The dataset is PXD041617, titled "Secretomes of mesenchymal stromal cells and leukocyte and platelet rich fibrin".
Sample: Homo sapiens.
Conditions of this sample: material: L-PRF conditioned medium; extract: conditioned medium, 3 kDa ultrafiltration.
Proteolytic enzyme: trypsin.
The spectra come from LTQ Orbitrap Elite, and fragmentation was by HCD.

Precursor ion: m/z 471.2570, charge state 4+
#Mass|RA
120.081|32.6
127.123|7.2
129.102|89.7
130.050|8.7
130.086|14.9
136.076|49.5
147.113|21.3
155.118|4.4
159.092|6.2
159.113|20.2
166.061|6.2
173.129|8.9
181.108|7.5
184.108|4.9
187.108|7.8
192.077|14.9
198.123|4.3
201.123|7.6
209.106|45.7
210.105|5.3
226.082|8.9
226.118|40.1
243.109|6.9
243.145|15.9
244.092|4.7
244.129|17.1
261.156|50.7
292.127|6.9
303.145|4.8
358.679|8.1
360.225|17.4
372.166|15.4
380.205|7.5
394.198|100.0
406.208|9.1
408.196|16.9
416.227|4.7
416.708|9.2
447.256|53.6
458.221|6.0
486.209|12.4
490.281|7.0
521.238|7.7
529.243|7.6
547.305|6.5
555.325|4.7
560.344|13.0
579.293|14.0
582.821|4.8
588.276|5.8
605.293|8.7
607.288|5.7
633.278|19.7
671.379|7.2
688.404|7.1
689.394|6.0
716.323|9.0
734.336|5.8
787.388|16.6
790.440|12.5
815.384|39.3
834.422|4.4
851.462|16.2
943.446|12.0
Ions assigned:
- y1 +K, 147.113
- y6, 689.394
- y7 +T, 790.440
- b1 +[Acetyl]-S, 130.050
- b5, 555.325
- y1-H2O, 129.102
- y1-NH3, 130.086
- y6-H2O, 671.379
- immonium Y, 136.076
Proposed peptides:
1. [Acetyl]-SGLRVYSTSVTGSREIK (confidence 0.35)
2. another sequence or form (confidence 0.65)
Precursor neutral mass: 1880.999 Da